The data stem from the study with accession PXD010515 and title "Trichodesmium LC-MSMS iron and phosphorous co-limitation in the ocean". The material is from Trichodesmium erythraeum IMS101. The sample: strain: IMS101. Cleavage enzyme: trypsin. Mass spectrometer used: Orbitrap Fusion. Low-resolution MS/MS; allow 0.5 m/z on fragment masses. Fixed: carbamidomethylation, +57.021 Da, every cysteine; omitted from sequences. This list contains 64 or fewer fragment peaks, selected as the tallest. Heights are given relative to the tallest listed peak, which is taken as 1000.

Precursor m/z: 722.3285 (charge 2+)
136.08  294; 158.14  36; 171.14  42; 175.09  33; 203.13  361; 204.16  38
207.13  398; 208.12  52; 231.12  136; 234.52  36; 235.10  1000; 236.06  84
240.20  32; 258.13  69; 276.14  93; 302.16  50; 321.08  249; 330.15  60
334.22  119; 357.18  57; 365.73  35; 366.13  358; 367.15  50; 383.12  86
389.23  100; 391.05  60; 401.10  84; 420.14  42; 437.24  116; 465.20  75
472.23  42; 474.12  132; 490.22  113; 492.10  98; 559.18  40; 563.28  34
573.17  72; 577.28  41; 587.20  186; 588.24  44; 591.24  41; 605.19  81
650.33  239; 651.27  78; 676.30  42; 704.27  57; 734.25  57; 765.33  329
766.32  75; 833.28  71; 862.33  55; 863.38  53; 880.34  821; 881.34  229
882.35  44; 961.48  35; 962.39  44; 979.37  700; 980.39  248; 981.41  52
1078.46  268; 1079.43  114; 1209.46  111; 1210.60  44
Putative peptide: YAMVVN[Deamidated]DCTIEK
Confidence: 98%
Mods: deamidation on N6
Explained intensity: 65%
Protein match: Glutathione-dependent peroxiredoxin (Tery_0162, Q11A18)
Taxon: Trichodesmium erythraeum
Observed mass: 1442.642 Da
What each peak is: a2 = 207.13, b2 = 235.10, y2-H2O = 258.13, y2 = 276.14, b3 = 366.13, b3 iso1 = 367.15, y6++ = 383.12, y3 = 389.23, a4 = 437.24, b4 = 465.20, y4-H2O = 472.23, y4 = 490.22, y10++ = 605.19, y5 = 650.33, y6 = 765.33, y7-H2O = 862.33, y7 = 880.34, y7 iso1 = 881.34, y8-H2O = 961.48, y8-NH3 = 962.39, y8 = 979.37, y8 iso1 = 980.39, y9 = 1078.46, y9 iso1 = 1079.43, y10 = 1209.46, y10 iso1 = 1210.60